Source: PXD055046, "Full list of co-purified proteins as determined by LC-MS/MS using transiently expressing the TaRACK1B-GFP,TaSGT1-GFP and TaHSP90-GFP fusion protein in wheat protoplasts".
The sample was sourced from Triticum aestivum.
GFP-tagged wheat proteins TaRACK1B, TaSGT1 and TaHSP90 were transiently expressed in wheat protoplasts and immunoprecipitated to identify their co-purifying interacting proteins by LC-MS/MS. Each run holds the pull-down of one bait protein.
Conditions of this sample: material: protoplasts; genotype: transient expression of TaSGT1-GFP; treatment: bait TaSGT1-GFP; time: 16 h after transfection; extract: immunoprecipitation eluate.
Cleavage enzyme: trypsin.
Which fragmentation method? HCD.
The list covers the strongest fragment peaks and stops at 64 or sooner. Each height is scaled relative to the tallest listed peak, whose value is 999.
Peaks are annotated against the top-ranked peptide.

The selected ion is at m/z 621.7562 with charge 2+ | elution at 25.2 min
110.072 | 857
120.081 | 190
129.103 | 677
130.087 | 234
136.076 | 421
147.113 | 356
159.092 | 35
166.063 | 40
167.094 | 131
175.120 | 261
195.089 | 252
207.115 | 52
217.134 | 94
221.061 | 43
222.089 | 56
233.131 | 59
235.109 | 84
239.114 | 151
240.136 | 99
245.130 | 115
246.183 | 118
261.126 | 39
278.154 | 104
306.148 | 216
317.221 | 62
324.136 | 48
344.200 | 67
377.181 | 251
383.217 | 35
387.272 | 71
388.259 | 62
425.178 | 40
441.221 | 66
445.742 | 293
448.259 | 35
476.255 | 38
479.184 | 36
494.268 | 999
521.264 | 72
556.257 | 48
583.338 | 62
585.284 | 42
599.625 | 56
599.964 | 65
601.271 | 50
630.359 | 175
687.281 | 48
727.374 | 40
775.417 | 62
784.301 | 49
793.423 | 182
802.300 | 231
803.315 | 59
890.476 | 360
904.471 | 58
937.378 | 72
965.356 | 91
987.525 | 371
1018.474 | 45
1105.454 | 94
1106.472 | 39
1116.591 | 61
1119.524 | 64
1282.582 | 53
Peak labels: y(1) +K at 147.113 | y(2) +M at 278.154 | y(3) +Y at 441.221 | y(9) at 1105.454 | b(2) +HG at 195.089 | b(3) +E at 324.136 | b(4) +T at 425.178 | b(6) +FD at 687.281 | b(7) +D at 802.300 | b(8) +Y at 965.356 | y(1)-H2O at 129.103 | y(1)-NH3 at 130.087 | y(2)-NH3 at 261.126 | b(7)-H2O at 784.301 | a(2) at 167.094 | imm H at 110.072 | imm F at 120.081 | imm Y at 136.076
Potential peptides:
1. HGETFDDYMK (0.99)
Modifications: none
Molecular formula: C54H75N13O19S
Theoretical neutral mass: 1241.5023 Da
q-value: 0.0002
Order not fixed by the main ion series: F5-D6